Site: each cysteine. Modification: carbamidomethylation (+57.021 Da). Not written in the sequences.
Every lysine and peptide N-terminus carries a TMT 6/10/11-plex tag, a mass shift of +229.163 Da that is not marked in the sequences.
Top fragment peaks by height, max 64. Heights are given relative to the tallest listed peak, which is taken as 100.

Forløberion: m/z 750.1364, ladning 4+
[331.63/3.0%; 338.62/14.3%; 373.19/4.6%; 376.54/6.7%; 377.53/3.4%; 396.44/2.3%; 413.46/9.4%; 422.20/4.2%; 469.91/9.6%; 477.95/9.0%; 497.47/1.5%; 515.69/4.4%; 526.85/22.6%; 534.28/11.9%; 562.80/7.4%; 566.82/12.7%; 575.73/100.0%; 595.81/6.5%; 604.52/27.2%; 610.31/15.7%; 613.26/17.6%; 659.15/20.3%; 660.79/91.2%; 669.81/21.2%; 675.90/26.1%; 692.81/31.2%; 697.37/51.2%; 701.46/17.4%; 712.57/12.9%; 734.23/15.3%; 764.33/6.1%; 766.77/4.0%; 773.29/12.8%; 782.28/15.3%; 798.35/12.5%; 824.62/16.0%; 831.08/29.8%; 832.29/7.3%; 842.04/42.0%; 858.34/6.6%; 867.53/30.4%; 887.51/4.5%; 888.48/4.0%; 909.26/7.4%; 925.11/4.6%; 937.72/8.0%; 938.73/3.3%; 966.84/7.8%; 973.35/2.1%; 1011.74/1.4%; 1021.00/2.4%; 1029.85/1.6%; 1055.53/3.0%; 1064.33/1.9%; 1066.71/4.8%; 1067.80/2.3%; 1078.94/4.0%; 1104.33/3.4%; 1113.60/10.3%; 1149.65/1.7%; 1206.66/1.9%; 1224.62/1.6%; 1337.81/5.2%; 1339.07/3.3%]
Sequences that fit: {"TPSPLVLEGTIEQSS(ph)PPLS(ph)PTTK": "55%", "TPSPLVLEGTIEQS(ph)SPPLS(ph)PTTK": "40%"}
Protein: Lymphocyte-specific protein 1 (LSP1, P33241)
Protein positions: 175-197
Organism: Homo sapiens
Identified fragments (best match): y4 2+ at 338.62; y1 at 376.54; y7-H3PO4 2+ at 477.95; y8 2+ at 575.73; y9 2+ at 659.15; b11-H2O 2+ at 660.79; b11 2+ at 669.81; b12 2+ at 734.23; y11 2+ at 766.77; y12-H3PO4 2+ at 782.28; b13 2+ at 798.35; b6 at 824.62; y12 2+ at 831.08; y13 2+ at 887.51; b7 at 937.72; b7 iso1 at 938.73; y15 2+ at 966.84; b8 at 1066.71; b8 iso1 at 1067.80; y8 at 1149.65; b11 at 1337.81

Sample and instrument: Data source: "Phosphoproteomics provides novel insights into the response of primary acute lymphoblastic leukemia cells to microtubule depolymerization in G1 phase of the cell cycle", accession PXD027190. organism=Homo sapiens. Peptides were generated by digestion with trypsin. Instrument | Orbitrap Fusion Lumos. The fragment scans are low resolution (about ±0.5 m/z).